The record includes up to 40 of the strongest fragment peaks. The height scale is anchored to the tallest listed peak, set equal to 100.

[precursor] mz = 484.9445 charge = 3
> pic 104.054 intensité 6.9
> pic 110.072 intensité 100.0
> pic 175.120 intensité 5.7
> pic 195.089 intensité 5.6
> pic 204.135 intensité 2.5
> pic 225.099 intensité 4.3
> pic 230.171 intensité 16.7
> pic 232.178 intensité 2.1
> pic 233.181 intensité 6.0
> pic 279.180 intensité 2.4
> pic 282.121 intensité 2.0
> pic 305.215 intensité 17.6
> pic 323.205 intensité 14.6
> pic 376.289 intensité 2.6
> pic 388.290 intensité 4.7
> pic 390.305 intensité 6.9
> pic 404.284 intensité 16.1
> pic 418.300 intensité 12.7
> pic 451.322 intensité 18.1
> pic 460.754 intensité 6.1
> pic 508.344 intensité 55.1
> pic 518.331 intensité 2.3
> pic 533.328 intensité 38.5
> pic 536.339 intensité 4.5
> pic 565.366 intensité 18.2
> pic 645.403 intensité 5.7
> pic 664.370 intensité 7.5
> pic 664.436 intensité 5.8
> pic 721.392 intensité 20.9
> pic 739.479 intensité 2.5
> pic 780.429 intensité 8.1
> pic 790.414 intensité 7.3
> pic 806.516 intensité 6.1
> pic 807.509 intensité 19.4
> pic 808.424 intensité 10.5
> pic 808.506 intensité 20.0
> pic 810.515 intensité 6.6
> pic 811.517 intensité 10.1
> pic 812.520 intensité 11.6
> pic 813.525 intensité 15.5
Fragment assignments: 451.32 [y1+ +K(tmtpro)], 508.34 [y2+ +G], 645.40 [y3+ +H], 323.21 [y3++], 460.75 [y6++ +MGS], 418.30 [b1+ +(tmtpro)-I], 533.33 [b2+ +D], 664.37 [b3+ +M], 721.39 [b4+ +G], 808.42 [b5+ +S], 790.41 [b5-H2O+], 390.31 [a1+], 780.43 [a5+], 195.09 [HG internal], 225.10 [SH internal], 282.12 [GSH internal], 104.05 [Imm-M], 110.07 [Imm-H], 305.22 [cleaved tag]
Sequence: (tmtpro)-IDMGSHGK(tmtpro) (0.99)
Mods: a TMTpro tag on the N-terminus and a TMTpro tag on K8 | Elemental formula: C50[13C]14H107N13[15N]4O18S | Calculated monoisotopic mass: 1451.8052 Da | Precursor mass error: +4.5 ppm | Matched intensity: 66% | Bond coverage: 7 of 7 | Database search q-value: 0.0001 | Protein match: ERBB receptor feedback inhibitor 1 (Errfi1, Q99JZ7) | Organism: Mus musculus | Order not fixed by the main ion series: none

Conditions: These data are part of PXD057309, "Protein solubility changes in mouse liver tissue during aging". The sample was obtained from Mus musculus. Sample details: run type: fraction series; material: liver; fraction: 48. Digestion protease: trypsin. Acquisition details: instrument Orbitrap Exploris 480, fragmentation HCD.